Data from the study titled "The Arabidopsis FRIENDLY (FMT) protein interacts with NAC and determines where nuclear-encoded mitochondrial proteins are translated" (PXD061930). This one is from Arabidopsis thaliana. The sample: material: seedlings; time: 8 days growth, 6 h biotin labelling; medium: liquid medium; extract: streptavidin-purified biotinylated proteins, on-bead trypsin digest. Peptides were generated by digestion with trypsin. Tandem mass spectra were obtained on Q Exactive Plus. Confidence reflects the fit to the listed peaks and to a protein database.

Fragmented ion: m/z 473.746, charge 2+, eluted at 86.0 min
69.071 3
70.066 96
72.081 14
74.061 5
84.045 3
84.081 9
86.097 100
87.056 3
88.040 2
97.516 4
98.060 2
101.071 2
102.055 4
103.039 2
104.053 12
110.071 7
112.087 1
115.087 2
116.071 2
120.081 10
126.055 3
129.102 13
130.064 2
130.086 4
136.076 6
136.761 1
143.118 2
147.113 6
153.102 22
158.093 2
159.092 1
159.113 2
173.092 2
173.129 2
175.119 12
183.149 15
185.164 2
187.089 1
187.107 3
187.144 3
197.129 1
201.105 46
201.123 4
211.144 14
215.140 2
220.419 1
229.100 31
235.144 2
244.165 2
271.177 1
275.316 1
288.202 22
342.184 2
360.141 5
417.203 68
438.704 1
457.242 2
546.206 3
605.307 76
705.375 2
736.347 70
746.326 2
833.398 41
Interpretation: IPMMGELR, 98%
Intensity explained: 79% | Cleavages seen: 5 of 7 | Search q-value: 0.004 | Precursor neutral mass: 945.477 Da | Termini: one end was not made by the enzyme | Residues the ladder does not order: M4-E6
Peaks accounted for:
| m/z | ion |
|---|---|
| 70.066 | imm P |
| 84.045 | imm E-H2O |
| 86.097 | imm L/I |
| 102.055 | imm E |
| 104.053 | imm M |
| 112.087 | imm R-NH3 |
| 158.093 | y1-NH3+ |
| 175.119 | y1+ |
| 183.149 | a2+ |
| 201.105 | int PM-CO |
| 211.144 | b2+ |
| 229.100 | int PM |
| 271.177 | y2-NH3+ |
| 288.202 | y2+ |
| 342.184 | b3+ |
| 360.141 | int PMM |
| 417.203 | y7++ |
| 457.242 | y4-NH3+ |
| 546.206 | int PMMGE |
| 605.307 | y5+ |
| 736.347 | y6+ |
| 833.398 | y7+ |